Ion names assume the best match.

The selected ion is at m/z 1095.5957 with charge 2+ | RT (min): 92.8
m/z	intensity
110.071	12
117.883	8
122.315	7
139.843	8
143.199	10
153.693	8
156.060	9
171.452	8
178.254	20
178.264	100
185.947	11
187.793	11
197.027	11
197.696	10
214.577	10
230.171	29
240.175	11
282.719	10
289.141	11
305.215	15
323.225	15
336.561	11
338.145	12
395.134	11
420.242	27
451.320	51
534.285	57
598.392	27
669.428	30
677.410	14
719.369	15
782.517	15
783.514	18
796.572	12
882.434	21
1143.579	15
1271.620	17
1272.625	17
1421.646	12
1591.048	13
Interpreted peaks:
451.320: y1 +K[TMTpro]
598.392: y2 +F
669.428: y3 +A
782.517: y4 +L
420.242: b1 +[TMTpro]-N[Deamidated]
534.285: b2 +N
719.369: b5 +GAG
882.434: b6 +Y
1271.620: b9 +FLE
110.071: imm. H
305.215: cleaved tag
1272.625: b9 13C
Peptide candidates:
  [TMTpro]-N[Deamidated]NGAGYFLEHLAFK[TMTpro] (favoured)
  [TMTpro]-NN[Deamidated]GAGYFLEHLAFK[TMTpro] (outside chance)
The doubt is over which residue is modified.
Source protein: Cytochrome b-c1 complex subunit 1, mitochondrial (Uqcrc1, Q9CZ13) | Observed mass: 2189.177 Da

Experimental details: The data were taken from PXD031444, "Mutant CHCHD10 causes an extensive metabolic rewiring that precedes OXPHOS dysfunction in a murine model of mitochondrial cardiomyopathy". The analysed material came from Mus musculus. Experimental condition: material: heart. The protease here was trypsin. Fragmentation: HCD; instrument: Orbitrap Fusion Lumos.